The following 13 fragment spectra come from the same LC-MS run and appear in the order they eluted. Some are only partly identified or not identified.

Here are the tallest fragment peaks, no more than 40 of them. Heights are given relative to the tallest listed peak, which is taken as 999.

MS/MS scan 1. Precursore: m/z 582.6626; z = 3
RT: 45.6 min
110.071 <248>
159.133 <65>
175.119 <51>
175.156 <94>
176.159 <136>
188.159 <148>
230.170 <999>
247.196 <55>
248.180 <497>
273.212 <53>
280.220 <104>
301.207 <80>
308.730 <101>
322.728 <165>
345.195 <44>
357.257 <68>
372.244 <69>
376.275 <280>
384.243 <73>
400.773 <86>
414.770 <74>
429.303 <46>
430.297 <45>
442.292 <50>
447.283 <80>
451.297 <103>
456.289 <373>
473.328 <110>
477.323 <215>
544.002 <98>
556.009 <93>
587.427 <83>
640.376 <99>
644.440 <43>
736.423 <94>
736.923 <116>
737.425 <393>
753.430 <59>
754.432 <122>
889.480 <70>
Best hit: (+229.16)-K(+229.16)GPST(+79.97)PYTK(+229.16) - 95%
Mods: a TMT 6/10/11-plex tag on the N-terminus, a TMT 6/10/11-plex tag on K1, phosphorylation on T5 and a TMT 6/10/11-plex tag on K9
Bonds covered: 5 of 8
Order not fixed by the main ion series: P3-S4, T5-Y7
Peak identities: y1 (376.275), y2 (477.323), b1 (587.427), b2(2+) (322.728), b4(2+) (414.770), b5-H3PO4(2+) (456.289), tag ion (230.170)

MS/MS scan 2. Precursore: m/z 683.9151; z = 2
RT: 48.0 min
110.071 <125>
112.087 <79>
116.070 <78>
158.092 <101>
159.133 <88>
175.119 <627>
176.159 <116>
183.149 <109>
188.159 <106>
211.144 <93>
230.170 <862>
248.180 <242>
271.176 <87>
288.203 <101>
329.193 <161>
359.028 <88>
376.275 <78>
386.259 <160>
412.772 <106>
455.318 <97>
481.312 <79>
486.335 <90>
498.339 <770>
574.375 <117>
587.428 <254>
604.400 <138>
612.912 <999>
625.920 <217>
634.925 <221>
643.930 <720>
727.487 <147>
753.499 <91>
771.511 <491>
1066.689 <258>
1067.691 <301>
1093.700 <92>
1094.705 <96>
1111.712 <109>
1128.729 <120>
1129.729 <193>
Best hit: (+229.16)-K(+229.16)TT(+79.97)PILR - 95%
Mods: a TMT 6/10/11-plex tag on the N-terminus, a TMT 6/10/11-plex tag on K1 and phosphorylation on T3
Bonds covered: 4 of 6
Order not fixed by the main ion series: T2-T3, P4-I5
Peak identities: y1 (175.119), y2 (288.203), y4 (498.339), b1 (587.428), y1-NH3 (158.092), y2-NH3 (271.176), y4-NH3 (481.312), b3-H3PO4 (771.511), precursor-H3PO4(2+) (634.925), immonium R-NH3 (112.087), tag ion (230.170)

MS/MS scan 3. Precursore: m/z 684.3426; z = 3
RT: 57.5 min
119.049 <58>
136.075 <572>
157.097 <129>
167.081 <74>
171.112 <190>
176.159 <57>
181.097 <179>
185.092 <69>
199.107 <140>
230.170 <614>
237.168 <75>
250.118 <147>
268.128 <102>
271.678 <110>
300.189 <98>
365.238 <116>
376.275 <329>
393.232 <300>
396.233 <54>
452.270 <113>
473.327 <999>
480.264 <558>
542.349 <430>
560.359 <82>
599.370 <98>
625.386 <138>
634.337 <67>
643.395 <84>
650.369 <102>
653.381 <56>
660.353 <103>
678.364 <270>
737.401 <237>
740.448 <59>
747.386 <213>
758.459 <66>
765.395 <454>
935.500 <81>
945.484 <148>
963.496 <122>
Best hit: (+229.16)-YSPTSPTYS(+79.97)PTSPK(+229.16) - 70%; or (+229.16)-YSPTSPTYSPTS(+79.97)PK(+229.16) - 20%
These differ only in where the modification sits.
Peak identities (top candidate): y1 (376.275), y2 (473.327), y2(2+) (237.168), y3 (560.359), y5 (758.459), b1 (393.232), b2 (480.264), b4 (678.364), b5 (765.395), b7 (963.496), y3-H2O (542.349), y3-H2O(2+) (271.678), y4-H2O (643.395), y5-H2O (740.448), b4-H2O (660.353), b5-H2O (747.386), b7-H2O (945.484), a1 (365.238), a2 (452.270), a4 (650.369), a5 (737.401), a7 (935.500), SP-CO internal (157.097), SP-H2O internal (167.081), PT-CO internal (171.112), PT-H2O internal (181.097), SP internal (185.092), PT internal (199.107), immonium Y (136.075), tag ion (230.170)

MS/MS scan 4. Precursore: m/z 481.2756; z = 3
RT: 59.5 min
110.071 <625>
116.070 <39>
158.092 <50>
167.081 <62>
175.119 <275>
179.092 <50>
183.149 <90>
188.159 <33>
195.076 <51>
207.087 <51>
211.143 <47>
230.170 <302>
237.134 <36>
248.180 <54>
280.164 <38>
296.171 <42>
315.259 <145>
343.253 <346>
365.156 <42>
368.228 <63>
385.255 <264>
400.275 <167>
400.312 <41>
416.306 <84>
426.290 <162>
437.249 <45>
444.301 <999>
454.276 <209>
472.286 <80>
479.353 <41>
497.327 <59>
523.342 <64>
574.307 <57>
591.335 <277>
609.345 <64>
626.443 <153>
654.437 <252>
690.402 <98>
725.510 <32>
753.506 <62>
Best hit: (+229.16)-LTPIVHS(+79.97)PLR - 99%
Mods: a TMT 6/10/11-plex tag on the N-terminus and phosphorylation on S7
Bonds covered: 6 of 9
Order not fixed by the main ion series: P3-I4, H6-S7, P8-L9
Peak identities: y1 (175.119), y3 (385.255), b1 (343.253), b2 (444.301), b4 (654.437), b5 (753.506), y1-NH3 (158.092), y3-NH3 (368.228), y4-H3PO4 (454.276), y5-H3PO4 (591.335), y5-H3PO4(2+) (296.171), y6-H3PO4 (690.402), b2-H2O (426.290), b3-H2O (523.342), a1 (315.259), a2 (416.306), a4 (626.443), a5 (725.510), PI-CO internal (183.149), PI internal (211.143), VH internal (237.134), immonium H (110.071), tag ion (230.170)

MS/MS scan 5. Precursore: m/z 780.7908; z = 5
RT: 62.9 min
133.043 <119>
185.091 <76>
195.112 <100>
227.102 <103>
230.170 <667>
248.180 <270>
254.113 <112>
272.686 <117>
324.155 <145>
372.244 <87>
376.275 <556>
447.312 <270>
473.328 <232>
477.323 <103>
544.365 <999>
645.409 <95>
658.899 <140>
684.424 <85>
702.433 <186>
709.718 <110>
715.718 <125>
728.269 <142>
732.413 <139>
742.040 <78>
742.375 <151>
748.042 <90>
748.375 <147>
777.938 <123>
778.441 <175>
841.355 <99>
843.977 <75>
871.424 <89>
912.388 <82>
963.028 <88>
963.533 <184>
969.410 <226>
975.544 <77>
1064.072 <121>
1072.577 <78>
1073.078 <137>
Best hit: (+229.16)-K(+229.16)SS(+79.97)FNVSDVARPEAAGSPPEEGGC(+57.02)TEGTPAK(+229.16) - 40%; or (+229.16)-K(+229.16)S(+79.97)SFNVSDVARPEAAGSPPEEGGC(+57.02)TEGTPAK(+229.16) - 35%; or (+229.16)-K(+229.16)SSFNVSDVARPEAAGS(+79.97)PPEEGGC(+57.02)TEGTPAK(+229.16) - 5%; or (+229.16)-K(+229.16)SSFNVS(+79.97)DVARPEAAGSPPEEGGC(+57.02)TEGTPAK(+229.16) - 5%
These differ only in where the modification sits.
Peak identities (top candidate): y1 (376.275), y2 (447.312), y3 (544.365), y3(2+) (272.686), y4 (645.409), y5 (702.433), y24(3+) (871.424), b17(3+) (748.042), y5-H2O (684.424), b3-H3PO4(2+) (372.244), b17-H3PO4(2+) (1072.577), PPE internal (324.155), immonium C(cam) (133.043), tag ion (230.170), b17(3+) 13C (748.375), b17-H3PO4(2+) 13C (1073.078)

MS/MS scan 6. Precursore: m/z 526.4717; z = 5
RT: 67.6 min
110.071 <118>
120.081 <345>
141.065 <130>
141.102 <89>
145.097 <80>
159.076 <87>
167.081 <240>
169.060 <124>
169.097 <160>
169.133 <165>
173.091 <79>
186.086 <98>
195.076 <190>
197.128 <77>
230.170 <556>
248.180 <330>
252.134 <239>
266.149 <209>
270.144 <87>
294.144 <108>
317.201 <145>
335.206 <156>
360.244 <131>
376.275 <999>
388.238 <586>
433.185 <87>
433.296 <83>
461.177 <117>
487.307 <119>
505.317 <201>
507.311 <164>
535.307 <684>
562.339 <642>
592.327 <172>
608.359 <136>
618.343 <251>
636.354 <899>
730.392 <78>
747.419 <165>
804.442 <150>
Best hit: (+229.16)-SAFTPATATGSS(+79.97)PSPVLGQGEK(+229.16) - 30%; or (+229.16)-SAFTPATATGSSPS(+79.97)PVLGQGEK(+229.16) - 30%; or (+229.16)-SAFTPAT(+79.97)ATGSSPSPVLGQGEK(+229.16) - 15%; or (+229.16)-SAFTPATATGS(+79.97)SPSPVLGQGEK(+229.16) - 10%
These differ only in where the modification sits.
Peak identities (top candidate): y1 (376.275), y2 (505.317), y3 (562.339), y5 (747.419), b1 (317.201), b2 (388.238), b3 (535.307), b4 (636.354), b6 (804.442), y2-H2O (487.307), y5-NH3 (730.392), b4-H2O (618.343), a2 (360.244), a3 (507.311), a4 (608.359), TG-H2O internal (141.065), PA-CO internal (141.102), AT-CO internal (145.097), TG internal (159.076), PA internal (169.097), PV-CO internal (169.133), AT internal (173.091), GQ internal (186.086), PV internal (197.128), TPA-H2O internal (252.134), TPA internal (270.144), immonium F (120.081), tag ion (230.170)

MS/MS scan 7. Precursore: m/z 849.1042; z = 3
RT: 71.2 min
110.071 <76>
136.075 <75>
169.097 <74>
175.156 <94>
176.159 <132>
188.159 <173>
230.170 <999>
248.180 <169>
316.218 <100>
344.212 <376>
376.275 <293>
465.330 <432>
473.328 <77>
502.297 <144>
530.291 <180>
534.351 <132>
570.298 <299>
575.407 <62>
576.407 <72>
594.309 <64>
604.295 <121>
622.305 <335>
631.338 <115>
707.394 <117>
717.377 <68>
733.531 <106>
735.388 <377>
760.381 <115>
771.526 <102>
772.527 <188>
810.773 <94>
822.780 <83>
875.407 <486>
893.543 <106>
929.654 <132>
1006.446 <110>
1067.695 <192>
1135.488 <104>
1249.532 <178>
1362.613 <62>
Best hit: (+229.16)-NWTEDMEGGISS(+79.97)PVK(+229.16)K(+229.16) - 90%; or (+229.16)-NWTEDMEGGIS(+79.97)SPVK(+229.16)K(+229.16) - 10%
These differ only in where the modification sits.
Mods: a TMT 6/10/11-plex tag on the N-terminus, phosphorylation on S12, a TMT 6/10/11-plex tag on K15 and a TMT 6/10/11-plex tag on K16
Bonds covered: 12 of 15
Order not fixed by the main ion series: S11-S12, P13-V14
Peak identities (top candidate): y1 (376.275), y2 (733.531), y4 (929.654), y4(2+) (465.330), b1 (344.212), b2 (530.291), b3 (631.338), b4 (760.381), b5 (875.407), b6 (1006.446), b7 (1135.488), b9 (1249.532), b10 (1362.613), a1 (316.218), a2 (502.297), tag ion (230.170)

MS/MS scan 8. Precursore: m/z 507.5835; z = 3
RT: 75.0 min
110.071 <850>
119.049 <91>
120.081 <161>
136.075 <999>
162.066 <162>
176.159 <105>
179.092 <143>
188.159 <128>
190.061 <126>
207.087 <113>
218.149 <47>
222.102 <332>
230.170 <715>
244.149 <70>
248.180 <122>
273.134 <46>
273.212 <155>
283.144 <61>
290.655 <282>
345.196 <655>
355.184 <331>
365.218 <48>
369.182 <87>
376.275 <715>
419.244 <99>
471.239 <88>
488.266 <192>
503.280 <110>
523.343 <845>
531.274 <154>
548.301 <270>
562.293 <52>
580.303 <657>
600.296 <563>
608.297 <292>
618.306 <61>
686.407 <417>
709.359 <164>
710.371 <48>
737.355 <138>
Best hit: (+229.16)-DWS(+79.97)HYFK(+229.16) - 99%
Mods: a TMT 6/10/11-plex tag on the N-terminus, phosphorylation on S3 and a TMT 6/10/11-plex tag on K7
Bonds covered: 5 of 6
Order not fixed by the main ion series: S3-H4
Peak identities: y1 (376.275), y2 (523.343), y3 (686.407), b1 (345.196), b2 (531.274), b3-H3PO4 (600.296), b4-H3PO4 (737.355), b4-H3PO4(2+) (369.182), a2 (503.280), immonium H (110.071), immonium F (120.081), immonium Y (136.075), tag ion (230.170)

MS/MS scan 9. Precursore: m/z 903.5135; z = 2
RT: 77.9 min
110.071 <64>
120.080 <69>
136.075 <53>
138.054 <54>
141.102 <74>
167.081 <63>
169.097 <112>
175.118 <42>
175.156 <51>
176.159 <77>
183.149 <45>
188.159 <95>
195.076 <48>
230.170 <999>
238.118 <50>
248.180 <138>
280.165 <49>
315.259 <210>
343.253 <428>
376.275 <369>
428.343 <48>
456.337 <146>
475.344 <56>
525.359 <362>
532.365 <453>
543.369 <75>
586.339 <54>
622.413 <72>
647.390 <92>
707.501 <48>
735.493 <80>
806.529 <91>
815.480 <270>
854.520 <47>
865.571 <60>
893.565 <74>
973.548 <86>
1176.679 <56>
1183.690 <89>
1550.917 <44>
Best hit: (+229.16)-LIS(+79.97)PLASPADGVK(+229.16) - 99%
Mods: a TMT 6/10/11-plex tag on the N-terminus, phosphorylation on S3 and a TMT 6/10/11-plex tag on K13
Bonds covered: 9 of 12
Order not fixed by the main ion series: P4-L5, A6-S7, P8-A9
Peak identities: y1 (376.275), y2 (475.344), y3 (532.365), y4 (647.390), y6 (815.480), y8 (973.548), y10 (1183.690), b1 (343.253), b2 (456.337), b3-H3PO4 (525.359), b4-H3PO4 (622.413), b5-H3PO4 (735.493), b6-H3PO4 (806.529), b7-H3PO4 (893.565), b10-H3PO4 (1176.679), a1 (315.259), a2 (428.343), precursor-H3PO4(2+) (854.520), PA-CO internal (141.102), PA internal (169.097), tag ion (230.170)

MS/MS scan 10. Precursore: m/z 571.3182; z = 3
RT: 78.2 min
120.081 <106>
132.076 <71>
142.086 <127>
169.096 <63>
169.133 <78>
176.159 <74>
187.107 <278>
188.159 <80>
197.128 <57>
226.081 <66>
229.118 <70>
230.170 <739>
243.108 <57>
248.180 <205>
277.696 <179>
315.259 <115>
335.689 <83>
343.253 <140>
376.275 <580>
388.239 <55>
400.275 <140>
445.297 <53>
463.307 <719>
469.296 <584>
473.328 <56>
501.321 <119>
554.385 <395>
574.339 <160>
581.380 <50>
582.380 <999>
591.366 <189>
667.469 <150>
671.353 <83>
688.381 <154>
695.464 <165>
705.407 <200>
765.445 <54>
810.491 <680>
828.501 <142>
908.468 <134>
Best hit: (+229.16)-IGS(+79.97)LIDVNQSK(+229.16) - 99%
Mods: a TMT 6/10/11-plex tag on the N-terminus, phosphorylation on S3 and a TMT 6/10/11-plex tag on K11
Bonds covered: 7 of 10
Order not fixed by the main ion series: S3-D6
Peak identities: y1 (376.275), y2 (463.307), y3 (591.366), y4 (705.407), b1 (343.253), b2 (400.275), b6 (908.468), y2-H2O (445.297), y3-NH3 (574.339), y4-NH3 (688.381), b3-H3PO4 (469.296), b4-H3PO4 (582.380), b5-H3PO4 (695.464), b6-H3PO4 (810.491), a1 (315.259), ID internal (229.118), NQ internal (243.108), tag ion (230.170)

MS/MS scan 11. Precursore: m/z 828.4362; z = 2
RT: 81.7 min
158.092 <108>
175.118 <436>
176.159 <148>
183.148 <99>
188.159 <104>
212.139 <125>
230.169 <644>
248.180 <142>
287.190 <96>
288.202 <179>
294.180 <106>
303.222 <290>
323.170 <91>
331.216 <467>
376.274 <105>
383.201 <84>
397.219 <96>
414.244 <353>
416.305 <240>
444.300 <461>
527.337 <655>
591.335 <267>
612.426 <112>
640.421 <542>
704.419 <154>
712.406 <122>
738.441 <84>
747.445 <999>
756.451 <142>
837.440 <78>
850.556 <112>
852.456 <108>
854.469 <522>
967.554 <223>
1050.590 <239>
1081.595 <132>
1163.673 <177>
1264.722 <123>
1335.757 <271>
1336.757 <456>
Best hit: (+229.16)-TLM(+15.99)LPLTEGS(+79.97)LR - 95%
Mods: a TMT 6/10/11-plex tag on the N-terminus, oxidation on M3 and phosphorylation on S10
Bonds covered: 6 of 11
Order not fixed by the main ion series: P5-S10
Peak identities: y1 (175.118), y2 (288.202), b1 (331.216), b2 (444.300), b3 (591.335), b4 (704.419), y1-NH3 (158.092), y4-H3PO4 (414.244), y8-H3PO4 (854.469), y9-H3PO4 (967.554), b3-CH4SO (527.337), b4-CH4SO (640.421), b6-CH4SO (850.556), a1 (303.222), a2 (416.305), tag ion (230.169)

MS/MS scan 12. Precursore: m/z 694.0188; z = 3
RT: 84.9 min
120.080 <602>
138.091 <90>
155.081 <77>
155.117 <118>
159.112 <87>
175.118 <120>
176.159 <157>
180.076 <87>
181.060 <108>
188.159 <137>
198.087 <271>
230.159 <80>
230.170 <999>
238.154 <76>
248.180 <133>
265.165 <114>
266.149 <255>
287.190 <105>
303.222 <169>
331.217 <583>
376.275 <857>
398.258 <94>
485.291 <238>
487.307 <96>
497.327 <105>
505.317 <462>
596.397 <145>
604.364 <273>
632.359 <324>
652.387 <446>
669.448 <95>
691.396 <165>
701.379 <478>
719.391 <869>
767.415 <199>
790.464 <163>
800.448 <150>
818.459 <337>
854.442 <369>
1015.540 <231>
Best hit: (+229.16)-TPGFSVQS(+79.97)ISDFEK(+229.16) - 98%
Mods: a TMT 6/10/11-plex tag on the N-terminus, phosphorylation on S8 and a TMT 6/10/11-plex tag on K14
Bonds covered: 10 of 13
Order not fixed by the main ion series: P2-G3, Q7-I9
Peak identities: y1 (376.275), y2 (505.317), y3 (652.387), y4 (767.415), y5 (854.442), b1 (331.217), b3 (485.291), b4 (632.359), b5 (719.391), b6 (818.459), y2-H2O (487.307), b5-H2O (701.379), b6-H2O (800.448), b8-H3PO4 (1015.540), a1 (303.222), a4 (604.364), a5 (691.396), a6 (790.464), PG internal (155.081), immonium F (120.080), tag ion (230.170)

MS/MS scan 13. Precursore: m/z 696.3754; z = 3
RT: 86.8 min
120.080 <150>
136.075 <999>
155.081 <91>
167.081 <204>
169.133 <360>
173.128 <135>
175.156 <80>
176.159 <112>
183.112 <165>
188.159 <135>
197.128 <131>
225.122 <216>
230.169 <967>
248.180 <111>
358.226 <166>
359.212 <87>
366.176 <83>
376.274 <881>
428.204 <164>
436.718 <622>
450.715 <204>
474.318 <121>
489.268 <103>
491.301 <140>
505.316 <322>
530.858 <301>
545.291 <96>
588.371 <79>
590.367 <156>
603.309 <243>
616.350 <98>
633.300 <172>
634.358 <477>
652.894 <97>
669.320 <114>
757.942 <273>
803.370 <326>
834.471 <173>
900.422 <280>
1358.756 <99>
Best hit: (+42.01)-SLYPS(+79.97)LEDLK(+229.16)VDK(+229.16) - 50%; or (+42.01)-S(+79.97)LYPSLEDLK(+229.16)VDK(+229.16) - 30%; or (+42.01)-SLY(+79.97)PSLEDLK(+229.16)VDK(+229.16) - 15%
These differ only in where the modification sits.
Peak identities (top candidate): y1 (376.274), y2 (491.301), y3 (590.367), y4(2+) (474.318), y5(2+) (530.858), y6(2+) (588.371), y7(2+) (652.894), b2-H2O (225.122), immonium Y (136.075), tag ion (230.169)

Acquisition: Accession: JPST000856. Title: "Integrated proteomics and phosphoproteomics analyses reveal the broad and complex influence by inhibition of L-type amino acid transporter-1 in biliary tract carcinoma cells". Organism(s): Homo sapiens. Sample conditions: strain: KKU-213; material: biliary tract cancer cells; extract: IMAC phosphopeptide enrichment. Peptides were produced with trypsin as the protease. Data were collected on Q Exactive.